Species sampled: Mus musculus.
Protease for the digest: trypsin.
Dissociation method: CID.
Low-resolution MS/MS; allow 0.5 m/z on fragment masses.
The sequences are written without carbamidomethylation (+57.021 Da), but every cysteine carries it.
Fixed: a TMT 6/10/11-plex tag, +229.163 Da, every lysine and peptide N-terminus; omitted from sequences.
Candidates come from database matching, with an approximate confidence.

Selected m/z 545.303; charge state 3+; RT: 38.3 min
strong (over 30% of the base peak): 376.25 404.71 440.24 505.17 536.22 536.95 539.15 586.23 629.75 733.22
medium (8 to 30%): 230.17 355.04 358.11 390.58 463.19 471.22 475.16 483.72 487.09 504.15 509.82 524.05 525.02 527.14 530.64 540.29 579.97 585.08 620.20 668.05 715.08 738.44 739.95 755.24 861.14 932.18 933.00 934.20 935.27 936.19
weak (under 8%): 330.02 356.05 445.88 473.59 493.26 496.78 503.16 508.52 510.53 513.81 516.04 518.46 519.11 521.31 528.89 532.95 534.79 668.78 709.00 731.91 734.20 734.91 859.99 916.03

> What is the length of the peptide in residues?
It contains 10 residues.

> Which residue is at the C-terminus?
Lysine, symbol K.

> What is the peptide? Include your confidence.
NHEVVASEYK (firm)

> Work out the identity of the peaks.
355.04 (b4^2+); 358.11 (y1-H2O); 376.25 (y1); 404.71 (b5^2+); 440.24 (b6^2+); 463.19 (y6^2+ or b2-H2O); 483.72 (b7^2+); 539.15 (y2); 540.29 (y2 isotope); 629.75 (b9^2+); 668.05 (y3); 755.24 (y4)

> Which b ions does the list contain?
b4, b5, b6, b7 and b9.

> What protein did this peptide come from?
Girdin (Ccdc88a, Q5SNZ0), residues 1232 to 1241; it is shared, with other genes numbering 1.